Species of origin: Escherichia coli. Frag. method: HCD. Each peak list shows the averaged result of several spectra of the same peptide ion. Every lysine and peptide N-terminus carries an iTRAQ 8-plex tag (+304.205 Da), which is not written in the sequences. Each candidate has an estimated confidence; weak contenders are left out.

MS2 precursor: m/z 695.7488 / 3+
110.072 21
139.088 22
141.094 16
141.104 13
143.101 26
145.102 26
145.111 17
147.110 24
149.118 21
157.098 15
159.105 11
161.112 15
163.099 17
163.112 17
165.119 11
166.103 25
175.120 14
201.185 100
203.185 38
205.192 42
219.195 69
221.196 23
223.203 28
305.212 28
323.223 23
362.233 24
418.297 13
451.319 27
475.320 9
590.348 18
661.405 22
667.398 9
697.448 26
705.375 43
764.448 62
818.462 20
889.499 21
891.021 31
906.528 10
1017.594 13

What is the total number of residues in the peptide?
The peptide has 11 residues.

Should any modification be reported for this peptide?
No.

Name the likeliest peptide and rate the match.
* GLDDLAKPSEK - 99%

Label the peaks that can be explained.
- 305.212: intact tag
- 362.233: b1
- 451.319: y1
- 475.320: b2
- 590.348: b3
- 661.405: b7²⁺
- 667.398: y3
- 705.375: b4
- 764.448: y4
- 818.462: b5
- 889.499: b6

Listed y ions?
y1, y3 and y4.

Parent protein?
Pyruvate dehydrogenase [ubiquinone] (poxB, P07003), residues 345 to 355.